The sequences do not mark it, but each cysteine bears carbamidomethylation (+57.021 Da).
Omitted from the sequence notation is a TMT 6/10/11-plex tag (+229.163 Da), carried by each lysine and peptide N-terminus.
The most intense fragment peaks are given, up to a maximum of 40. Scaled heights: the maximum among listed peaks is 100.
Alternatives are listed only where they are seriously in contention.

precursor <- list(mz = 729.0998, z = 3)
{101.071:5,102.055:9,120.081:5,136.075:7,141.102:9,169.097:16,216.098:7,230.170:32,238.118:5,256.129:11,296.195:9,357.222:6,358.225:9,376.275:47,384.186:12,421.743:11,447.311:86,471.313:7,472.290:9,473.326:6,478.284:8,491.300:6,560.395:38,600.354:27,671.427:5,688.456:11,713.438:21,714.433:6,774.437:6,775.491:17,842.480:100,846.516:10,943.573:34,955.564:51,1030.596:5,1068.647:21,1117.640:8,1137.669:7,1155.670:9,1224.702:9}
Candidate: QIELEILSSPASQIAK, 0.99
Modified residues: only the fixed ones
Chemical formula: C92[13C]8H171N21[15N]2O30
Mass error: +0.2 ppm
Backbone bonds with an ion: 15 of 15
Taxon: Gallus gallus
Residues the ladder does not order: none
Assigned peaks: imm Q (101.071) | imm E (102.055) | int. PA-CO (141.102) | int. PA (169.097) | int. SQ (216.098) | cleaved tag (230.170) | int. SPA-H2O (238.118) | int. SPA (256.129) | b1 (358.225) | y1 (376.275) | int. PASQ (384.186) | y2 (447.311) | b2 (471.313) | y7²⁺ (472.290) | y3 (560.395) | b3 (600.354) | y4-NH3 (671.427) | y4 (688.456) | b4 (713.438) | y5 (775.491) | b5 (842.480) | y6 (846.516) | y7 (943.573) | b6 (955.564) | y8 (1030.596) | b7 (1068.647) | y9 (1117.640) | b8-H2O (1137.669) | b8 (1155.670) | b9-H2O (1224.702)

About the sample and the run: Material from Gallus gallus was analysed. Recorded for this sample: strain: specific-pathogen-free chicken; material: bursa of Fabricius; fraction: 5. Proteins were proteolysed with trypsin. The instrument was Q Exactive Plus, and the fragmentation method was HCD.